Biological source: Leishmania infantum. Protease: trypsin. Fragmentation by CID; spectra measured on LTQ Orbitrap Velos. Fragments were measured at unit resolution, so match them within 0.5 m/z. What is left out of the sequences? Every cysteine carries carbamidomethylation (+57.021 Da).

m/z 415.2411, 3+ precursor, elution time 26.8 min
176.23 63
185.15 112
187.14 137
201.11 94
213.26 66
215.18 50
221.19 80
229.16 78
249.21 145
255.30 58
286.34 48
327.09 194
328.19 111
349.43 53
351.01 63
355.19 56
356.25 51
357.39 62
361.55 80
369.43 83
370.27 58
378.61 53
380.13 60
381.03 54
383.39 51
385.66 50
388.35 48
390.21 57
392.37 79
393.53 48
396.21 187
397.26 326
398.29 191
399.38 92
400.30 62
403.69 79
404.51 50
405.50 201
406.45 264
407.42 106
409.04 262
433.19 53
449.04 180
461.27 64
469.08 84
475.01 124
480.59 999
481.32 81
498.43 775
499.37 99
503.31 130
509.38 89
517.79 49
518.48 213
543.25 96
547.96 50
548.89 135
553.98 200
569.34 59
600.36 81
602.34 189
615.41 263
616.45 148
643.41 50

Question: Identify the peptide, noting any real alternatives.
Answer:
  FTVSAVEHIIK - 98%

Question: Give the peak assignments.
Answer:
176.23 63 ?
185.15 112 ?
187.14 137 ?
201.11 94 ?
213.26 66 ?
215.18 50 ?
221.19 80 a2
229.16 78 ?
249.21 145 b2
255.30 58 ?
286.34 48 ?
327.09 194 ?
328.19 111 ?
349.43 53 ?
351.01 63 ?
355.19 56 ?
356.25 51 ?
357.39 62 ?
361.55 80 ?
369.43 83 ?
370.27 58 ?
378.61 53 ?
380.13 60 ?
381.03 54 ?
383.39 51 ?
385.66 50 ?
388.35 48 ?
390.21 57 ?
392.37 79 ?
393.53 48 ?
396.21 187 ?
397.26 326 ?
398.29 191 ?
399.38 92 ?
400.30 62 ?
403.69 79 ?
404.51 50 ?
405.50 201 y7²⁺
406.45 264 ?
407.42 106 ?
409.04 262 ?
433.19 53 ?
449.04 180 y8²⁺
461.27 64 ?
469.08 84 ?
475.01 124 ?
480.59 999 ?
481.32 81 ?
498.43 775 y9²⁺
499.37 99 ?
503.31 130 ?
509.38 89 ?
517.79 49 ?
518.48 213 ?
543.25 96 ?
547.96 50 ?
548.89 135 y10²⁺
553.98 200 ?
569.34 59 ?
600.36 81 ?
602.34 189 ?
615.41 263 ?
616.45 148 ?
643.41 50 ?

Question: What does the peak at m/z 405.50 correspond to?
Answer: The peak at m/z 405.50 belongs to y7²⁺, i.e. the last 7 residues (AVEHIIK), charge 2+.

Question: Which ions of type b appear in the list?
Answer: b2.